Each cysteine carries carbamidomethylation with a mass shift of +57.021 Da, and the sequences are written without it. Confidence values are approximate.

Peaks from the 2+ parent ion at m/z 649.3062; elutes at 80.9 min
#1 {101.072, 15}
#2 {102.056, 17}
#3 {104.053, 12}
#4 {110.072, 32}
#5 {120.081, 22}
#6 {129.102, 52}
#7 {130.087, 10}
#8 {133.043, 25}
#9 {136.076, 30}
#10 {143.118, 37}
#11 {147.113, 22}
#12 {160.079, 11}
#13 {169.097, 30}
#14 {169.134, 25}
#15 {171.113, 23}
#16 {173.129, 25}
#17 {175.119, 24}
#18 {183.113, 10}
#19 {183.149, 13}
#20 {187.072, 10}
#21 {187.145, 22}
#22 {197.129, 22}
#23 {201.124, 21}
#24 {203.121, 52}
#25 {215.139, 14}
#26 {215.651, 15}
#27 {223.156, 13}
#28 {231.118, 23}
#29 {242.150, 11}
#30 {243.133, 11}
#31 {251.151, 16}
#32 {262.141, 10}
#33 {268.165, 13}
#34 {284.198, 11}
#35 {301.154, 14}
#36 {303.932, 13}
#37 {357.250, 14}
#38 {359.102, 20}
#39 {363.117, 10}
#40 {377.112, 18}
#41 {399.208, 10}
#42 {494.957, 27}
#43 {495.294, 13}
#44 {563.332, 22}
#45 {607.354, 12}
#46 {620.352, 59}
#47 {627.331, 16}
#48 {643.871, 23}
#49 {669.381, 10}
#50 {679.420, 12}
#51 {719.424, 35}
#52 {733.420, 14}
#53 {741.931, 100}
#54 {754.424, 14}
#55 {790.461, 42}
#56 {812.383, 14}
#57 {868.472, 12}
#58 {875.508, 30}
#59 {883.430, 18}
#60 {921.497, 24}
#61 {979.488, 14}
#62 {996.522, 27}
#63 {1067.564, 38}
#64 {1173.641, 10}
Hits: {"DTCMAVGFLQR": "99%"}
Theoretical neutral mass: 1296.5955 Da | Error: +1.8 ppm | Matched intensity: 24% | Cleavages seen: 6 of 10 | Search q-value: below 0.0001 | Protein: NADPH oxidase activator 1 (Noxa1, Q8CJ00) | Protein's organism: Mus musculus | Order taken from the database: D1-C3, F8-Q10
Fragment matches:
| m/z | ion |
|---|---|
| 101.07 | Imm-Q |
| 104.05 | Imm-M |
| 120.08 | Imm-F |
| 133.04 | Imm-C(cam) |
| 175.12 | y1+ |
| 359.10 | b3-H2O+ |
| 363.12 | internal CMA |
| 377.11 | b3+ |
| 563.33 | y4+ |
| 620.35 | y5+ |
| 719.42 | y6+ |
| 790.46 | y7+ |
| 921.50 | y8+ |
Likely co-fragmented peptide: MVAGANFYIVGR [z=2] - b2+ 231.12, y5+ 607.35, y6+ 754.42, y7+ 868.47, y9+ 996.52, y10+ 1067.56

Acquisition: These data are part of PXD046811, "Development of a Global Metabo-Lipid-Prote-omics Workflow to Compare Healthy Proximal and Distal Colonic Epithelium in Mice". Sample: Mus musculus. The sample: genotype: wild type; health: healthy. Protein cleavage by trypsin. Spectra were recorded on Q Exactive HF-X using HCD fragmentation.